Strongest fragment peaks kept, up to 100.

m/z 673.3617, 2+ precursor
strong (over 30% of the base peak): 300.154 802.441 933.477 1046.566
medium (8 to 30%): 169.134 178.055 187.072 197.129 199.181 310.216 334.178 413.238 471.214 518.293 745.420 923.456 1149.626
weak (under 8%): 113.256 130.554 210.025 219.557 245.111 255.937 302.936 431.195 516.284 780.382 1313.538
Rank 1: GEIIMGNIELTR
Conf.: very high, 99%
Modified residues: none
Molecular formula: C57H100N16O19S
Intensity explained: 65%
Stretches of unproven order: G1-E2, N7-I8, E9-R12
Identified fragments:
933.477	y8
802.441	y7
300.154	b3
1046.566	y9
187.072	b2
518.293	y4
413.238	b4
745.420	y6

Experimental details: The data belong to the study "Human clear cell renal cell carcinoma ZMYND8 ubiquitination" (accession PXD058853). Species sampled: Homo sapiens. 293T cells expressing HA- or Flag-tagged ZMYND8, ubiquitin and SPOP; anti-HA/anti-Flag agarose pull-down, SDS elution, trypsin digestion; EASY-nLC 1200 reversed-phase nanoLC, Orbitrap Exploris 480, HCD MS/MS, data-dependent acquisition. Sample details: strain: HEK293T; material: cell lysate immunoprecipitate; genotype: overexpression of tagged ZMYND8, ubiquitin and SPOP. Proteolysis was carried out with trypsin. The software merged each recognised isotope cluster into one peak at charge 1.